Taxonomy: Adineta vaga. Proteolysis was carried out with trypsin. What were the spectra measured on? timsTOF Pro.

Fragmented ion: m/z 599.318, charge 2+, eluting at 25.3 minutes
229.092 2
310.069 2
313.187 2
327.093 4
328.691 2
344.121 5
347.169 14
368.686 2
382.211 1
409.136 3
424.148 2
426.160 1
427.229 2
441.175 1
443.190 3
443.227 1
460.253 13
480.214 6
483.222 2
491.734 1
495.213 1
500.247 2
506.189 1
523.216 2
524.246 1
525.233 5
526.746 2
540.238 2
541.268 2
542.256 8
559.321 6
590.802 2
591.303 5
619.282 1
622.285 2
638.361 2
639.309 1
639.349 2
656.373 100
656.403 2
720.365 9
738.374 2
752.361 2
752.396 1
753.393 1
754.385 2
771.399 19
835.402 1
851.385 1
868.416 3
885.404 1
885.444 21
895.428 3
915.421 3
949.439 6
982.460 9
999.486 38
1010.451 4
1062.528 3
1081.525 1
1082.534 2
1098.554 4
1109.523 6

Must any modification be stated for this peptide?
Nope.

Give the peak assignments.
347.169 (y3 +GDR); 460.253 (y4 +I); 559.321 (y5 +V); 656.373 (y6 +P); 328.691 (y6++); 771.399 (y7 +D); 885.444 (y8 +N); 443.227 (y8++); 999.486 (y9 +N); 500.247 (y9++); 1098.554 (y10 +V); 313.187 (b3 +VVN); 427.229 (b4 +N); 542.256 (b5 +D); 639.309 (b6 +P); 738.374 (b7 +V); 638.361 (y6-H2O); 639.349 (y6-NH3); 753.393 (y7-H2O); 868.416 (y8-NH3); 982.460 (y9-NH3); 491.734 (y9-NH3++); 1081.525 (y10-NH3); 541.268 (y10-NH3++); 524.246 (b5-H2O); 525.233 (b5-NH3); 622.285 (b6-NH3); 720.365 (b7-H2O); 590.802 (parent-NH3++); 229.092 (int(NN)); 344.121 (int(NND)); 441.175 (int(NNDP)); 443.190 (int(VNND)); 1082.534 (y10-NH3 iso1)

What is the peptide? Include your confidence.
{"VVNNDPVIGDR": "99%"}

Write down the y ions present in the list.
y3, y4, y5, y6, y7, y8, y9 and y10.

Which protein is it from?
Alpha-1,4 glucan phosphorylase (KXQ929_LOCUS1846, A0A818JDP2, Adineta steineri), residues 635 to 645 (other genes whose proteins hold it: 5).

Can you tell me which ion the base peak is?
The peak at m/z 656.373 comes from y6, that is, the last 6 residues (PVIGDR), charge 1+.

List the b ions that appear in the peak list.
b3, b4, b5, b6 and b7.